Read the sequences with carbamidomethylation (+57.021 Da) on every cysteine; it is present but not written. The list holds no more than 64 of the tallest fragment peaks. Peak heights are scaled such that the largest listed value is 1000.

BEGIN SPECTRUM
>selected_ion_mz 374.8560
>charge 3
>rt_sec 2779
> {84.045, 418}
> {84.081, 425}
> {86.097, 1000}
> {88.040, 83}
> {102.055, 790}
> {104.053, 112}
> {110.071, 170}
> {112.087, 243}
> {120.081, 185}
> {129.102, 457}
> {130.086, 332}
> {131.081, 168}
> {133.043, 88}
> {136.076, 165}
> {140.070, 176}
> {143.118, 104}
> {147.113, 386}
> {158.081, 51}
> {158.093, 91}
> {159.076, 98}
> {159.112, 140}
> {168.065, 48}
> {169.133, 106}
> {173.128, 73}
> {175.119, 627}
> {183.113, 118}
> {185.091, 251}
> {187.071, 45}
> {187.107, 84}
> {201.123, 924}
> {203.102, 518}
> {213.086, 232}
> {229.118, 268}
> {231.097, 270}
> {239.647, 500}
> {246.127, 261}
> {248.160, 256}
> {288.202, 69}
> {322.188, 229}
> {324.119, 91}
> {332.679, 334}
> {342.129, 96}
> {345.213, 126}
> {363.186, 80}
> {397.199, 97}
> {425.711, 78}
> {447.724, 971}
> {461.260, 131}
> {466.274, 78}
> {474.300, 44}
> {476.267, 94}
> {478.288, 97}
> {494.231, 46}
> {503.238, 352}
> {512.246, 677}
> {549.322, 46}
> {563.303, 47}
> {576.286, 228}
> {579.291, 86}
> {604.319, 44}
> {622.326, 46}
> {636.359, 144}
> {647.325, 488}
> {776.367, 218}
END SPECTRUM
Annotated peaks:
175.119 y1
322.188 y2
478.288 y3
239.647 y3(2+)
332.679 y5(2+)
397.199 y6(2+)
447.724 y7(2+)
512.246 y8(2+)
229.118 b2
158.093 y1-17
461.260 y3-17
576.286 y4-17
647.325 y5-17
776.367 y6-17
503.238 y8-18(2+)
201.123 a2
159.076 internal AD-28
187.071 internal AD
203.102 internal ET-28
213.086 internal ET-18
231.097 internal ET
84.045 Imm-E-18
88.040 Imm-D
102.055 Imm-E
112.087 Imm-R-17
120.081 Imm-F
Proposed peptide: VETEADRFR
Confidence: very high, 99%
Modified residues: none; Theoretical neutral mass: 1121.5465 Da; Precursor error: -0.3 ppm; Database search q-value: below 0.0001; Neutral mass: 1121.546 Da; Order taken from the database: A5-D6

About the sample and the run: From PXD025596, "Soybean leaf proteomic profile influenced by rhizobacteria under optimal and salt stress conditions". The sample was prepared from Glycine max. Sample details: material: leaf; setting: growth chamber, vermiculite; time: 28 days after planting. The sample was digested using trypsin. Instrument for these spectra: Q Exactive HF.